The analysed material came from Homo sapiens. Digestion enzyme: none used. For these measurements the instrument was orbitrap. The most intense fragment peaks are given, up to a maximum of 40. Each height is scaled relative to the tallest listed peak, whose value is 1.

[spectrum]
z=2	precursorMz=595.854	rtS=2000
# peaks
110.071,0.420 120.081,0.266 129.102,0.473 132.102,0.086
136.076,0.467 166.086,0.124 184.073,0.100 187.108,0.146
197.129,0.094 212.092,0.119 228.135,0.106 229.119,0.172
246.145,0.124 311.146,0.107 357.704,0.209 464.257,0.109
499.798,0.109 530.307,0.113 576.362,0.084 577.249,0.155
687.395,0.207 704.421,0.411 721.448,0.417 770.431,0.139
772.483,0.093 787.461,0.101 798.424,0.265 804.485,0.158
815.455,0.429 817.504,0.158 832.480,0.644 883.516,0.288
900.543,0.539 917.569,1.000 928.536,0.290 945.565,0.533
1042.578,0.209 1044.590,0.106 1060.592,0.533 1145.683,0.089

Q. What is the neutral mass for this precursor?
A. 1189.693 Da = 2 × (m/z − 1.00728).

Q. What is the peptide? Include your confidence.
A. KRKYQQLNL 0.99

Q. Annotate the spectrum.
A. 132.102 = y1, 136.076 = imm. Y, 228.135 = y2-18, 229.119 = y2-17, 246.145 = y2, 530.307 = b8^2, 576.362 = b4, 687.395 = b5-17, 704.421 = b5, 804.485 = a6, 815.455 = b6-17, 832.480 = b6, 917.569 = a7, 928.536 = b7-17, 945.565 = b7, 1042.578 = b8-17

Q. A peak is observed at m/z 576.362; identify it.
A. m/z 576.362 is assigned as b4, that is, the first 4 residues (KRKY), charge 1+.